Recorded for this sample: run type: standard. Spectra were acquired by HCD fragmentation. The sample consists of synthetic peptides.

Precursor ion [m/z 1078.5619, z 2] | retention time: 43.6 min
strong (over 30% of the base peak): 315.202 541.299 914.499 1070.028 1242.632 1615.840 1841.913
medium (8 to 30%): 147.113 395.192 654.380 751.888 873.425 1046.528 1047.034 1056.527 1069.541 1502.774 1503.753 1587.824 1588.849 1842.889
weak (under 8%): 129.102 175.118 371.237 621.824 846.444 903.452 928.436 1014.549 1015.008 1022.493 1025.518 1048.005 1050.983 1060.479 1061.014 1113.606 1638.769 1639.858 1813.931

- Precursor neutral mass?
  Evaluating 2 × (m/z − 1.00728) gives 2155.109 Da.

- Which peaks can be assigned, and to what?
  129.102: y1-H2O+, 147.113: y1+, 315.202: y3+, 371.237: b3+, 395.192: internal PEPA, 541.299: y5+, 621.824: b11++, 654.380: y6+, 751.888: b13++, 846.444: b7+, 903.452: b8+, 914.499: y8+, 1025.518: y9-H2O+, 1069.541: precursor-H2O++, 1113.606: b10+, 1242.632: b11+, 1502.774: b13+, 1615.840: b14+, 1813.931: a16+, 1841.913: b16+

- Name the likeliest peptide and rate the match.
  LTRFPAC[+57.0215]GPLEPYLPEPAK [0.99]